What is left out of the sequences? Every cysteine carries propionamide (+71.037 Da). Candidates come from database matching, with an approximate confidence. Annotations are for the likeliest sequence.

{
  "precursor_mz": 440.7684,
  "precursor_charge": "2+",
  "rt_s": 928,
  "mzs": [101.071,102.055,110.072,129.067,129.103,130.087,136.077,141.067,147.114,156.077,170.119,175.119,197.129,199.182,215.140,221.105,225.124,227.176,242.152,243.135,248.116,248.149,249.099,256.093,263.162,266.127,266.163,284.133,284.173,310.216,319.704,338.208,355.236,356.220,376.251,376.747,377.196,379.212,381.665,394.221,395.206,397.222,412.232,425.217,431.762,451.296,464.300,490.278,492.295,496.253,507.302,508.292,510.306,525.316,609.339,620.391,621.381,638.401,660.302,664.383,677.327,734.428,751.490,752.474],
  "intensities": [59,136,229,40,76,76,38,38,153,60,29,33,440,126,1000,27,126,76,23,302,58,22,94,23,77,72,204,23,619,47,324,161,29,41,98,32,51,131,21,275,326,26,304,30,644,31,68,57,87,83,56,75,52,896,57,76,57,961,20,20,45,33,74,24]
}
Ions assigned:
y1	147.114
y2	284.173
y3	412.232
y4	525.316
y4(2+)	263.162
y5	638.401
y5(2+)	319.704
y6	751.490
y6(2+)	376.251
b2	243.135
b3	356.220
b6	734.428
y1-H2O	129.103
y1-NH3	130.087
y2-H2O	266.163
y3-H2O	394.221
y3-NH3	395.206
y4-H2O	507.302
y4-NH3	508.292
y5-NH3	621.381
b2-H2O	225.124
b3-H2O	338.208
b4-H2O	451.296
a1	102.055
a2	215.140
prec-H2O(2+)	431.762
internal LL-CO	199.182
internal LL	227.176
internal LQ	242.152
internal QH	266.127
internal LLQ	355.236
internal LQH	379.212
internal LLQH	492.295
Q immonium	101.071
H immonium	110.072
Candidates:
1) ELLLQHK	99%
Molecular formula: C40H69N11O11 | Monoisotopic mass: 879.5178 Da | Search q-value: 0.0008 | From protein: Cobalt-precorrin 3 C17-methyltransferase (SAMN02745219_00950, A0A1M6DKQ3) | Location: 174-180 | Neutral mass: 879.522 Da | Order taken from the database: none

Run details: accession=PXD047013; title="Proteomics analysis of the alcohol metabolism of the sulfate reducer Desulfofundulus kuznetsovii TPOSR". The material is from Desulfofundulus sp. TPOSR. Recorded for this sample: strain: TPOSR (DSM 110707); genome: GCF_011393055.1; material: cells; treatment: lactate (20 mM) as electron donor; time: mid-exponential phase. Proteolysis: trypsin. The instrument was Orbitrap Exploris 480, and the fragmentation method was HCD.